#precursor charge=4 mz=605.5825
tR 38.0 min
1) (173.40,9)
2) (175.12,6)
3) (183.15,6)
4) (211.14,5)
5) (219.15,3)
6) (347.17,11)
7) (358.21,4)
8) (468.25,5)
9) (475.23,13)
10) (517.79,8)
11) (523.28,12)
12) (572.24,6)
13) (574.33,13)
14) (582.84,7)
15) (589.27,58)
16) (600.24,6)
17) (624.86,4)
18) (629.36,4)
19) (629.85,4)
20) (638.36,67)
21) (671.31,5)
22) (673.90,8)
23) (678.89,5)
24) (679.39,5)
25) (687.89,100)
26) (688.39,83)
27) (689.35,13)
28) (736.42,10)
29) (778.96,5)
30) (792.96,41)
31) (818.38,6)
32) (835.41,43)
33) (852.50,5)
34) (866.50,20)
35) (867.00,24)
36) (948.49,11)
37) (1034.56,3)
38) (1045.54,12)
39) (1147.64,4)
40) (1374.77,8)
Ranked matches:
1) KPATLETGHVLQVPLFVNQGDR 0.99
Modified residues: none
Calculated monoisotopic mass: 2418.3019 Da
Error: -0.4 ppm
Explained intensity: 78%
Bond coverage: 12 of 21
Source protein: Elongation factor P (efp, A0A0D8FR86)
Residues: 153-174
Species: Ferrimicrobium acidiphilum
Fragment assignments: 175.12 = y1 | 183.15 = internal-PL-CO | 211.14 = internal-PL | 347.17 = y3 | 358.21 = internal-PLF | 468.25 = b9²⁺ | 475.23 = y4 | 517.79 = b10²⁺ | 523.28 = y9²⁺ | 572.24 = y5-NH3 | 574.33 = b11²⁺ | 589.27 = y5 | 629.36 = b12-H2O²⁺ | 629.85 = b12-H2O²⁺+i | 638.36 = b12²⁺ | 671.31 = y6-NH3 | 678.89 = b13-H2O²⁺ | 679.39 = b13-H2O²⁺+i | 687.89 = b13²⁺ | 736.42 = b14²⁺ | 792.96 = b15²⁺ | 818.38 = y7-NH3 | 835.41 = y7 | 866.50 = b16²⁺ | 867.00 = b16²⁺+i | 948.49 = y8 | 1034.56 = b10 | 1045.54 = y9 | 1374.77 = b13

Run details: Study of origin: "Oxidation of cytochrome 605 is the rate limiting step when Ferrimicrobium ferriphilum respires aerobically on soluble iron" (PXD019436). Source species: Ferrimicrobium acidiphilum DSM 19497. Experimental condition: run type: fraction series; strain: DSM 19497; material: cells; fraction: basic reverse phase fraction 02. Protease for the digest: trypsin. Note that the data were acquired on Orbitrap Fusion with HCD fragmentation.